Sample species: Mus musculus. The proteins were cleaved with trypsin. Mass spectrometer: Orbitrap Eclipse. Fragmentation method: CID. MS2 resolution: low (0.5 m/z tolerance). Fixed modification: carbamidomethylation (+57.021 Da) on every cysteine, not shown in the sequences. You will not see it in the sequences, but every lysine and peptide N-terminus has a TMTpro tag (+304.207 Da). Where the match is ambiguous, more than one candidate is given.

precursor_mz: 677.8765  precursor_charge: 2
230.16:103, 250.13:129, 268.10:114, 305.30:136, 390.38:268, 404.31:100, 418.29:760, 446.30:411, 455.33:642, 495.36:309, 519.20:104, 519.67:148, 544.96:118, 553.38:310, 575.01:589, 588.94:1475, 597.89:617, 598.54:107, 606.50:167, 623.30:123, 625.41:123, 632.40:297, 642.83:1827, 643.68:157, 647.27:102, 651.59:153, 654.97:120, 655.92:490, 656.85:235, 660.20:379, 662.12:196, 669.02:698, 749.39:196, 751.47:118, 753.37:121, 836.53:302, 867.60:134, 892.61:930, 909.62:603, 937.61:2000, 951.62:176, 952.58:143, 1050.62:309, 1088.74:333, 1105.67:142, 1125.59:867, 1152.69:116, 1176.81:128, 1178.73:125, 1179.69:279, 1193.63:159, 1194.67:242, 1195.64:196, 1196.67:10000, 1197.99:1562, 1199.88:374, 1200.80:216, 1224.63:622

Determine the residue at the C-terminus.
Cysteine, i.e. C.

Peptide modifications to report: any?
Nope.

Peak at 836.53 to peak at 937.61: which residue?
With a residue mass of 101.05, threonine (T) matches the gap of 101.08.

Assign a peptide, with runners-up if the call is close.
#1 LTSFRPVAC [0.99]

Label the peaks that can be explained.
937.61 (y8), 588.94 (b8++), 892.61 (b5-NH3), 418.29 (b1), 669.02 (precursor-H2O++), 455.33 (b5++), 909.62 (b5), 446.30 (y4), 1088.74 (b7-NH3), 553.38 (b7++), 836.53 (y7), 390.38 (a1), 250.13 (y2), 1176.81 (b8)

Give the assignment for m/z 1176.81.
m/z 1176.81, ion b8, the first 8 residues (LTSFRPVA), charge 1+.

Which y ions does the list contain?
y2, y4, y7 and y8.

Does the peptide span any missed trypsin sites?
None.